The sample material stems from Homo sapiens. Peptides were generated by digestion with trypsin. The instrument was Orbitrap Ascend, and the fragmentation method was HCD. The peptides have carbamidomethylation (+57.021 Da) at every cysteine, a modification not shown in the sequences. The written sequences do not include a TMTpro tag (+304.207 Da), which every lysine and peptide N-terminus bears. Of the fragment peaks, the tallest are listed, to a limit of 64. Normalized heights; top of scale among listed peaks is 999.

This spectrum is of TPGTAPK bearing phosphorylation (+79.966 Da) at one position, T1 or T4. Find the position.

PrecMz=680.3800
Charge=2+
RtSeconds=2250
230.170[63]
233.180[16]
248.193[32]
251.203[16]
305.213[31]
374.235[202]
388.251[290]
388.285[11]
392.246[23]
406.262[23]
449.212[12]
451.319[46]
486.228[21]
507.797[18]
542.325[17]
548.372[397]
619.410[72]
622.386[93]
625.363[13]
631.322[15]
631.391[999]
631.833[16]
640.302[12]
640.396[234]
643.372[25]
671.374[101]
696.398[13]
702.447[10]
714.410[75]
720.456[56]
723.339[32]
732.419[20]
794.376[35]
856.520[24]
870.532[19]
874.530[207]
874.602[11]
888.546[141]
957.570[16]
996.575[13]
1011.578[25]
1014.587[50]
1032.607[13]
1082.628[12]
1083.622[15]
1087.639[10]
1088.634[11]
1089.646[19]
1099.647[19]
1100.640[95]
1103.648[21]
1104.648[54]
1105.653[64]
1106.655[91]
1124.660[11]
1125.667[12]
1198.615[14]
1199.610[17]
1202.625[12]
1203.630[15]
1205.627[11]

b1+ at 486.228, y4+ at 720.456 and y6+ at 874.530 can be matched with the modification on T1, but not with it on T4. The modified site is T1, giving T(+79.97)PGTAPK.

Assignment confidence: 98%
Labelled peaks: 305.213 (whole tag), 451.319 (y1+), 486.228 (b1+), 542.325 (b3-H3PO4+), 548.372 (y2+), 619.410 (y3+), 631.391 (prec-H3PO4++), 640.302 (b3+), 643.372 (b4-H3PO4+), 671.374 (prec-H2O++), 702.447 (y4-H2O+), 714.410 (b5-H3PO4+), 720.456 (y4+), 723.339 (b4-H2O+), 794.376 (b5-H2O+), 856.520 (y6-H2O+), 874.530 (y6+)